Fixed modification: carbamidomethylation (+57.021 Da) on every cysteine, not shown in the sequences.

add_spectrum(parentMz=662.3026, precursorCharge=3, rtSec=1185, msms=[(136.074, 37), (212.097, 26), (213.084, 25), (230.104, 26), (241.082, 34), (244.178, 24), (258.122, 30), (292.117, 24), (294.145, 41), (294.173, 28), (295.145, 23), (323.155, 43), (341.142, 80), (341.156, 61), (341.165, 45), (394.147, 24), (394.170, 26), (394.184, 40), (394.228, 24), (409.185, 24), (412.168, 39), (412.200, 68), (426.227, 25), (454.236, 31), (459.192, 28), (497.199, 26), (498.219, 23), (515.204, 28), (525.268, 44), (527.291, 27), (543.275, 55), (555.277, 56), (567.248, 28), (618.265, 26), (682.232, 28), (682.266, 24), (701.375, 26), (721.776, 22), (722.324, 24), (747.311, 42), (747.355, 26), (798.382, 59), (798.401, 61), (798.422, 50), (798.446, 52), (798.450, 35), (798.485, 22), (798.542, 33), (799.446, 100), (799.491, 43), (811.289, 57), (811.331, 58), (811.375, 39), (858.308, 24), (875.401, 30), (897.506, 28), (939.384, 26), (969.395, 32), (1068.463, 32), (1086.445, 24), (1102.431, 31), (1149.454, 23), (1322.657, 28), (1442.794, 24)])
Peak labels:
* 294.15 = y2 +M(+15.99)K
* 409.19 = y3 +D
* 567.25 = y5 +AS
* 682.27 = y6 +D
* 811.33 = y7 +E
* 939.38 = y8 +Q
* 1102.43 = y9 +Y
* 721.78 = y12^2 +PDQ
* 543.28 = b6
* 618.27 = y6-CH4SO
* 747.31 = y7-CH4SO
* 341.14 = b4-H2O
* 412.17 = b5-H2O
* 525.27 = b6-H2O
* 136.07 = imm. Y
What it could be: {"EAGTALPDQYQEDASDM(+15.99)K": 0.90}
Elemental formula: C81H125N21O35S | Calculated mass: 1983.8368 Da | Mass error: +24.8 ppm | Explained intensity: 25% | Bond coverage: 8 of 17 | Measured neutral mass: 1983.886 Da | Residues whose order the peaks leave open: E1-L6, P7-Q9, A14-S15, M17-K18
Probable co-eluting peptide: EQQEPSSGGSVVPTVQEPK, charge 3, m/z 661.67; its peaks: b4 515.20, y6 701.38, y7 798.42, y8 897.51

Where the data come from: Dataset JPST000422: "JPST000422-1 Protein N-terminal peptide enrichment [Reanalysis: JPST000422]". The digest was prepared with trypsin. The mass spectrometer was Orbitrap Fusion Lumos.